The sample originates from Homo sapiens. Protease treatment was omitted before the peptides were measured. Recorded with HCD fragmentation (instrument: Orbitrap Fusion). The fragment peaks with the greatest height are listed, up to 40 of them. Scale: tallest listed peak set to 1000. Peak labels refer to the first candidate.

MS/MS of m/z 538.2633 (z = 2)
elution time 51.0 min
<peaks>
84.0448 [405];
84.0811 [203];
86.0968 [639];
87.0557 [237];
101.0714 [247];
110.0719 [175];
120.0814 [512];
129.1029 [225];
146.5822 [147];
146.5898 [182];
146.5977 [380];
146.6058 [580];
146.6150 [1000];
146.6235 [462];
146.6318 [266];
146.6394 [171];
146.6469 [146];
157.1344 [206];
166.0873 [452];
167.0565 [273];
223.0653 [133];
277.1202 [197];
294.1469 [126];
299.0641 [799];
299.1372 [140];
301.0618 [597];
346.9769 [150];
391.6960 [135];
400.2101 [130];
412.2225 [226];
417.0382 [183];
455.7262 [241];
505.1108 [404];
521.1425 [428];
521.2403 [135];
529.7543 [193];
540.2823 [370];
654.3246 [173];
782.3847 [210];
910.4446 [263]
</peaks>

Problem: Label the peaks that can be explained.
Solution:
y1: 166.0873
y2: 294.1469
b3: 299.1372
b4: 412.2225
b5: 540.2823
b6: 654.3246
b7: 782.3847
b8: 910.4446
y2-NH3: 277.1202
prec-NH3²⁺: 529.7543
imm Q-NH3: 84.0448
imm L/I: 86.0968
imm N: 87.0557
imm Q: 101.0714
imm F: 120.0814

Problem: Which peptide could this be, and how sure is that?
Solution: SPNLQNQQF [firm, 99%]